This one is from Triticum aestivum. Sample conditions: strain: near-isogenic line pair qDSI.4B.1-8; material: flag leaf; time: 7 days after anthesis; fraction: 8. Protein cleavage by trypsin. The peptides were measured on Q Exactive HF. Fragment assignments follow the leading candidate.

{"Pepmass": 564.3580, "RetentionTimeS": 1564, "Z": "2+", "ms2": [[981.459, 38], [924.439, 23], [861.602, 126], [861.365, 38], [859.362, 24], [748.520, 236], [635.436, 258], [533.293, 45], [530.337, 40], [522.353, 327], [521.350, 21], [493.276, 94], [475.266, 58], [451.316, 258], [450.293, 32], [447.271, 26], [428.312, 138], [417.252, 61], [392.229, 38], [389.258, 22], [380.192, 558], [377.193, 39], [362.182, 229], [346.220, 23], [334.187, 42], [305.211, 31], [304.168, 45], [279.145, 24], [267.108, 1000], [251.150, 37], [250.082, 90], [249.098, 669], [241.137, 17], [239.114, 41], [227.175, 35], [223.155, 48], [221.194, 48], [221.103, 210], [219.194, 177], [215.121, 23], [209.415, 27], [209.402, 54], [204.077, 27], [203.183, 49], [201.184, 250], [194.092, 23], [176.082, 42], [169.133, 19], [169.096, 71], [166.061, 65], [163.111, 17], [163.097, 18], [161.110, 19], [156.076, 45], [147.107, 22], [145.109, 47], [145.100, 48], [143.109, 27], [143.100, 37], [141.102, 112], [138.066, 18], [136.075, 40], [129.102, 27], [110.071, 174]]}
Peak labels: imm. H (110.07) | internal HI-CO (223.16) | internal IL (227.18) | a2 (239.11) | b2-H2O (249.10) | internal HI (251.15) | b2 (267.11) | intact tag (305.21) | b3-H2O (362.18) | b3 (380.19) | y1 (451.32) | b4-H2O (475.27) | b4 (493.28) | y2 (522.35) | y3 (635.44) | y4 (748.52) | y5 (861.60)
Best hit: EHILLAK[iTRAQ8plex]
Confidence: 0.98
Lower-ranked matches: -
Modifications: an iTRAQ 8-plex tag on K7
Intensity explained: 64%
Cleavages seen: 5 of 6
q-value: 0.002
Measured neutral mass: 1126.701 Da
Residues the ladder does not order: E1-H2